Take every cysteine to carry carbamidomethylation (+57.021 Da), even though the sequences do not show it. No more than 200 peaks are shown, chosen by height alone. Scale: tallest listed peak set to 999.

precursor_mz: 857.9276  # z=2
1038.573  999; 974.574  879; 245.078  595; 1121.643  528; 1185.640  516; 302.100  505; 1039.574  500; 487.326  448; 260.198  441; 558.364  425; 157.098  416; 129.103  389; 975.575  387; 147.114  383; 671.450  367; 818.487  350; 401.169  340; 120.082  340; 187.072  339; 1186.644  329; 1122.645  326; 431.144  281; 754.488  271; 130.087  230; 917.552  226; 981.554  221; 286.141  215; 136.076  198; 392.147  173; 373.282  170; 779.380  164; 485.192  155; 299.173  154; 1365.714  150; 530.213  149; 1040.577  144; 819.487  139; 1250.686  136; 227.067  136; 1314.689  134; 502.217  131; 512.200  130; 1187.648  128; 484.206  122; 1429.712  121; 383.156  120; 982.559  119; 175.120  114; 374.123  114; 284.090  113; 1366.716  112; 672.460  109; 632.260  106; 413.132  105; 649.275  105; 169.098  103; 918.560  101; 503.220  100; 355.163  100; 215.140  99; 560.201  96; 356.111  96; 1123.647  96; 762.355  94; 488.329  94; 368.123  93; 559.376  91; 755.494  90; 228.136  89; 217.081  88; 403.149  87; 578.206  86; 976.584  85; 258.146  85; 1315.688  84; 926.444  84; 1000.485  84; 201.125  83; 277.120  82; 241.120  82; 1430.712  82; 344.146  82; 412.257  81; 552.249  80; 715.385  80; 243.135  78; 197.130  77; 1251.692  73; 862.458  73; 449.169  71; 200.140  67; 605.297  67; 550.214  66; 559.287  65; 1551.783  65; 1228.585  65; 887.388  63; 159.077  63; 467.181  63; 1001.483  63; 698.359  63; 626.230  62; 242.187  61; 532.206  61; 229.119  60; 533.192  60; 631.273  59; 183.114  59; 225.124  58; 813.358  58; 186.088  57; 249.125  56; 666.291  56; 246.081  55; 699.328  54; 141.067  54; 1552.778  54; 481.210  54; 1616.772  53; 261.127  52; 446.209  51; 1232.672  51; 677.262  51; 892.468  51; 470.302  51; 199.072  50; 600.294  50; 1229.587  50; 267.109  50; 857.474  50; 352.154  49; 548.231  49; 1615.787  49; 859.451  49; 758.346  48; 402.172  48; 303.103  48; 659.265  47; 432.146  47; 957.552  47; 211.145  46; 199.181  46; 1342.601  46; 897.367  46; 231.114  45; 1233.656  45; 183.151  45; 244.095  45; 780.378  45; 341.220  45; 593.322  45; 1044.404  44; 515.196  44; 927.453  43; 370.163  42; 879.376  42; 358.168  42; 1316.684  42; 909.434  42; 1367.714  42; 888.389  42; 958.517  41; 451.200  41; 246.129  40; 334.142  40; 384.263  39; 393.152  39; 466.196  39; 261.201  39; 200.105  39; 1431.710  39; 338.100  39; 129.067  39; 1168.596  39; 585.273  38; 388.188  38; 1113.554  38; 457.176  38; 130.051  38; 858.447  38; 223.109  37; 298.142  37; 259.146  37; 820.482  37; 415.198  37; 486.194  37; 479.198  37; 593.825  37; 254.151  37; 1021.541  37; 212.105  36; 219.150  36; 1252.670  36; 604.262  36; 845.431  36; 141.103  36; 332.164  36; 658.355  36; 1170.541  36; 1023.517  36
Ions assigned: 147.114 y1 +K | 260.198 y2 +L | 373.282 y3 +I | 487.326 y4 +N | 558.364 y5 +A | 671.450 y6 +L | 818.487 y7 +M(+15.99) | 981.554 y8 +Y | 1038.573 y9 +G | 1185.640 y10 +F | 593.322 y10^2+ | 1314.689 y11 +E | 1429.712 y12 +D | 1615.787 y14 +GE | 157.098 b2 +VG | 286.141 b3 +E | 401.169 b4 +D | 530.213 b5 +E | 897.367 b8 +FGY | 1044.404 b9 +M(+15.99) | 130.087 y1-17 | 242.187 y2-18 | 470.302 y4-17 | 754.488 y7-64 | 917.552 y8-64 | 974.574 y9-64 | 1021.541 y9-17 | 1121.643 y10-64 | 1250.686 y11-64 | 1365.714 y12-64 | 1551.783 y14-64 | 383.156 b4-18 | 512.200 b5-18 | 659.265 b6-18 | 129.103 a2 | 258.146 a3 | 502.217 a5 | 159.077 int(GE-28) | 186.088 int(AN) | 187.072 int(GE) | 200.140 int(NI-28) | 217.081 int(ED-28) | 227.067 int(ED-18) | 228.136 int(NI) | 245.078 int(ED) | 249.125 int(EF-28) | 261.127 int(M(+15.99)L) | 277.120 int(EF) | 284.090 int(GED-18) | 299.173 int(LAN) | 302.100 int(GED) | 332.164 int(M(+15.99)LA) | 334.142 int(EFG) | 341.220 int(NIL) | 356.111 int(EDE-18) | 374.123 int(EDE) | 392.147 int(DEF) | 412.257 int(LANI) | 431.144 int(GEDE) | 446.209 int(M(+15.99)LAN) | 449.169 int(DEFG) | 515.196 int(FGYM(+15.99)) | 120.082 imm F | 136.076 imm Y | 246.081 int(ED) isotope | 261.201 y2 isotope | 303.103 int(GED) isotope | 393.152 int(DEF) isotope | 402.172 b4 isotope | 432.146 int(GEDE) isotope | 488.329 y4 isotope | 593.825 y10^2+ isotope | 755.494 y7-64 isotope | 819.487 y7 isotope | 918.560 y8-64 isotope | 975.575 y9-64 isotope | 976.584 y9-64 2nd isotope | 982.559 y8 isotope | 1039.574 y9 isotope | 1040.577 y9 2nd isotope | 1122.645 y10-64 isotope | 1123.647 y10-64 2nd isotope | 1186.644 y10 isotope | 1187.648 y10 2nd isotope | 1251.692 y11-64 isotope | 1315.688 y11 isotope | 1316.684 y11 2nd isotope | 1366.716 y12-64 isotope | 1367.714 y12-64 2nd isotope | 1430.712 y12 isotope | 1431.710 y12 2nd isotope | 1552.778 y14-64 isotope
Peptide matches:
* VGEDEFGYM(+15.99)LANILK (0.99)
Elemental formula: C77H119N17O25S
Theoretical neutral mass: 1713.8284 Da
Mass error: +7.2 ppm
Matched intensity: 72%
Bond coverage: 14 of 14
Measured neutral mass: 1713.841 Da
Order not shown by the fragments: none

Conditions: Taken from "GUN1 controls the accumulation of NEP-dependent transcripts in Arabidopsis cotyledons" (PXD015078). Biological source: Arabidopsis thaliana. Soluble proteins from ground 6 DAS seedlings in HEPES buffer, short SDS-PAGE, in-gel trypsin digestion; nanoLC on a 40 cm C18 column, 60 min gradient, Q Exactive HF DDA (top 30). Recorded for this sample: strain: Col-0; genotype: wild type; material: seedlings (cotyledons); treatment: none (no lincomycin); time: 6 days after sowing; extract: soluble protein fraction. Proteolysis: trypsin.